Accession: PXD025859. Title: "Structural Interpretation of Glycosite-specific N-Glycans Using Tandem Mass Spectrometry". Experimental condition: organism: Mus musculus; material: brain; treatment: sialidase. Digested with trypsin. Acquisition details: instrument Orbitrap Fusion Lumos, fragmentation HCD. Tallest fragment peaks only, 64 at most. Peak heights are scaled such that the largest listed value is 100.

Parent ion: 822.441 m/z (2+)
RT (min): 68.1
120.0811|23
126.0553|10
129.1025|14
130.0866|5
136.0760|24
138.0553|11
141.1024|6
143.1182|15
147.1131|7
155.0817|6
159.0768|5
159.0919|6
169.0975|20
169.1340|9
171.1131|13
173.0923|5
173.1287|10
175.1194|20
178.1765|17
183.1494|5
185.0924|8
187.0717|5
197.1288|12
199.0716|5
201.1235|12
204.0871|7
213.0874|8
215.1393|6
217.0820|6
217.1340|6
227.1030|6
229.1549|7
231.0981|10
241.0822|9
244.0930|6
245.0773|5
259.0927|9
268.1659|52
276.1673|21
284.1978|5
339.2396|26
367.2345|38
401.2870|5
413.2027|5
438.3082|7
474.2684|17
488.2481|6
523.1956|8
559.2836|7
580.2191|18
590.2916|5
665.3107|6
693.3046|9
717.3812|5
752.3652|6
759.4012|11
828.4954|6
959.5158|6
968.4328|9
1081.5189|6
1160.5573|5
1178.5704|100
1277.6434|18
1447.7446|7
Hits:
- VPAVVPLSEYDAVER, very high
Formula: C74H118N18O24
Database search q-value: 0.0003
Measured neutral mass: 1642.867 Da
Explained peaks:
- y1, 175.1194
- y4, 474.2684
- y6, 752.3652
- y8, 968.4328
- y9, 1081.5189
- y10, 1178.5704
- y11, 1277.6434
- y13, 1447.7446
- b2, 197.1288
- b3, 268.1659
- b4, 367.2345
- y10-H2O, 1160.5573
- a2, 169.1340
- a4, 339.2396
- int PA-CO, 141.1024
- int AV-CO, 143.1182
- int DA-CO, 159.0768
- int PA, 169.0975
- int AV, 171.1131
- int LS-CO, 173.1287
- int DA, 187.0717
- int SE-H2O, 199.0716
- int LS, 201.1235
- int SE, 217.0820
- Imm-Y, 136.0760